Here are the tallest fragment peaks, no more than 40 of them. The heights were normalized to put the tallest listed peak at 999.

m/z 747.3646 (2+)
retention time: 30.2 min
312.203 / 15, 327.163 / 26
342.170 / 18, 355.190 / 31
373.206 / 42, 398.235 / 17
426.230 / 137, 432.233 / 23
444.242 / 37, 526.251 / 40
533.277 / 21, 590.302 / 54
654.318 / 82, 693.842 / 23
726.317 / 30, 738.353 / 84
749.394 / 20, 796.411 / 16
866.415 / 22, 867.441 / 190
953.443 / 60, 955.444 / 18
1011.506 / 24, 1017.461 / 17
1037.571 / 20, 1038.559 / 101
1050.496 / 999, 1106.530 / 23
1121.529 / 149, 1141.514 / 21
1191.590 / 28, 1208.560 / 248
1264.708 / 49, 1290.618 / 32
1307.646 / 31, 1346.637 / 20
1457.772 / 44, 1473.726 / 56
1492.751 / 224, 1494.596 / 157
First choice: SVVSAPSEFGTWAR, high
Formula: C67H100N18O21 | Precursor mass error: -11.0 ppm | Bonds covered: 9 of 13 | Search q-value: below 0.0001 | Source protein: Chaps-domain-containing protein (PDIGIT_LOCUS13425, A0A9W4XTN5) | Location: 295-308 | Taxon: Periconia digitata | Order not shown by the fragments: S1-V2, E8-F9, W12-R14
Ions assigned:
312.203 / 15 (?), 327.163 / 26 (?)
342.170 / 18 (?), 355.190 / 31 (?)
373.206 / 42 (b4), 398.235 / 17 (?)
426.230 / 137 (b5-H2O), 432.233 / 23 (y3)
444.242 / 37 (b5), 526.251 / 40 (?)
533.277 / 21 (y4), 590.302 / 54 (y5)
654.318 / 82 (y12 2+), 693.842 / 23 (?)
726.317 / 30 (?), 738.353 / 84 (?)
749.394 / 20 (?), 796.411 / 16 (?)
866.415 / 22 (y7), 867.441 / 190 (?)
953.443 / 60 (y8), 955.444 / 18 (?)
1011.506 / 24 (?), 1017.461 / 17 (?)
1037.571 / 20 (?), 1038.559 / 101 (?)
1050.496 / 999 (y9), 1106.530 / 23 (?)
1121.529 / 149 (y10), 1141.514 / 21 (?)
1191.590 / 28 (?), 1208.560 / 248 (y11)
1264.708 / 49 (?), 1290.618 / 32 (?)
1307.646 / 31 (?), 1346.637 / 20 (?)
1457.772 / 44 (?), 1473.726 / 56 (?)
1492.751 / 224 (?), 1494.596 / 157 (?)

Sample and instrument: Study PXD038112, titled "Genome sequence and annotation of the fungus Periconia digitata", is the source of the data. Source species: Periconia digitata. Conditions of this sample: strain: Y3 (CNCM I-4278); material: mycelium. The peptides result from digestion with trypsin. The instrument was timsTOF Pro.